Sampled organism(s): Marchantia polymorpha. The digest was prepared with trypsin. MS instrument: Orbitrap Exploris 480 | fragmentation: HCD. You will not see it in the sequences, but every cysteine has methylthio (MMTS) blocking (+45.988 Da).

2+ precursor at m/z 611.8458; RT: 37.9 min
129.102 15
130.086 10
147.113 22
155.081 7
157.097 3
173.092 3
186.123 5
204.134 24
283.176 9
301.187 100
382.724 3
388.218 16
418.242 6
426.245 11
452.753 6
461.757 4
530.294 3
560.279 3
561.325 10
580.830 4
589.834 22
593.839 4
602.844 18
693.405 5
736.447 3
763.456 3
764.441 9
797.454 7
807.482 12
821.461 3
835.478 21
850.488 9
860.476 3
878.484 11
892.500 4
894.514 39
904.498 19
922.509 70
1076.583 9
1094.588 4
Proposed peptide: TPARPGLAASPGK [confident]
Modifications: none
Theoretical neutral mass: 1221.6830 Da
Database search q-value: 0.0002
Species: Marchantia polymorpha
Precursor neutral mass: 1221.677 Da
Cleavage: one end was not made by the enzyme
Residues whose order the peaks leave open: P2-R4, P5-L7
Labelled peaks:
y1: 147.113
y2: 204.134
y3: 301.187
y4: 388.218
y6: 530.294
y9: 797.454
y12²⁺: 561.325
b4: 426.245
b7: 693.405
b8: 764.441
b8²⁺: 382.724
b9: 835.478
b9²⁺: 418.242
b10: 922.509
b10²⁺: 461.757
b12: 1076.583
y1-H2O: 129.102
y1-NH3: 130.086
y2-H2O: 186.123
y3-H2O: 283.176
b10-H2O: 904.498
b10-H2O²⁺: 452.753
a8: 736.447
a9: 807.482
a10: 894.514
parent-H2O²⁺: 602.844
int PG: 155.081